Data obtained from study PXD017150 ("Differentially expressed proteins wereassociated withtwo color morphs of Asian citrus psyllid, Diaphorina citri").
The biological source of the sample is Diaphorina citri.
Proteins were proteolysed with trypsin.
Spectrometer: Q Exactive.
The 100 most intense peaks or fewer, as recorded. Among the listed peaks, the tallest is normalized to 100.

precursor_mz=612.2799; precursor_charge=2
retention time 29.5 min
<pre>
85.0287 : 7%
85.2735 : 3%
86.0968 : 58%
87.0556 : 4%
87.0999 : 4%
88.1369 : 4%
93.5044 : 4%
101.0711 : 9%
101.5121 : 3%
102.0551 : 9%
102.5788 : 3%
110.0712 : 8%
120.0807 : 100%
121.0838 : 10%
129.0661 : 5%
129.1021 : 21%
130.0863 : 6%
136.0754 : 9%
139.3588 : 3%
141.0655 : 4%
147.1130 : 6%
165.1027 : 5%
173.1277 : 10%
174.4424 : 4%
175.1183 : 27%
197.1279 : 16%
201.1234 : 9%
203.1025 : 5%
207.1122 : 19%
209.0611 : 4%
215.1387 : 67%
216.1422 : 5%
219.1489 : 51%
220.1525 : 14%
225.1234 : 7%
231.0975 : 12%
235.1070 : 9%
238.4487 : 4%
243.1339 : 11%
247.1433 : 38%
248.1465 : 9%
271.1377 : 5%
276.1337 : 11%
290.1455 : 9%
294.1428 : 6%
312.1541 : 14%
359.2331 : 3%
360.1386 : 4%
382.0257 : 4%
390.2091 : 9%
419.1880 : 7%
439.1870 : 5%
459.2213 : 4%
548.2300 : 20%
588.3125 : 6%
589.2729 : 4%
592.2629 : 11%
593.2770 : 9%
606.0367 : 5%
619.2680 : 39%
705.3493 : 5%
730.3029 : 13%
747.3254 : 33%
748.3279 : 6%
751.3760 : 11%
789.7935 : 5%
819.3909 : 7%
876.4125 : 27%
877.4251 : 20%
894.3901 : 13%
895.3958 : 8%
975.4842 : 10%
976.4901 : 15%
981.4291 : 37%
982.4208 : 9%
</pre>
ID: ELSFQAEEDR
Posterior probability: 99%
Mods: none
Theoretical neutral mass: 1222.5466 Da
Explained intensity: 57%
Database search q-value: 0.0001
Protein match: Myosin heavy chain, muscle-like (LOC103512418, A0A3Q0IZQ4)
Position in protein: 1116-1125
Organism: Diaphorina citri
Measured neutral mass: 1222.545 Da
Residues whose order the peaks leave open: E1-L2
Marked peaks: 120.0807 (imm F) | 215.1387 (a2) | 86.0968 (imm L/I) | 619.2680 (y5) | 981.4291 (y8) | 747.3254 (y6) | 175.1183 (y1) | 548.2300 (y4) | 207.1122 (internal SF-28) | 312.1541 (b3-18) | 894.3901 (y7) | 730.3029 (y6-17) | 276.1337 (internal FQ) | 243.1339 (b2) | 121.0838 (imm F isotope) | 173.1277 (internal LS-28) | 102.0551 (a1) | 101.0711 (imm Q) | 290.1455 (y2) | 235.1070 (internal SF) | 201.1234 (internal LS) | 895.3958 (y7 isotope) | 225.1234 (b2-18) | 419.1880 (y3) | 748.3279 (y6 isotope) | 439.1870 (y7-17^2) | 216.1422 (a2 isotope) | 459.2213 (b4-18) | 87.0999 (imm L/I isotope)
Probably mixed in: VFVGNLSDNTR, charge 2, m/z 611.32; its peaks: 247.1433 (b2) | 390.2091 (y3) | 705.3493 (y6) | 819.3909 (y7) | 876.4125 (y8) | 975.4842 (y9)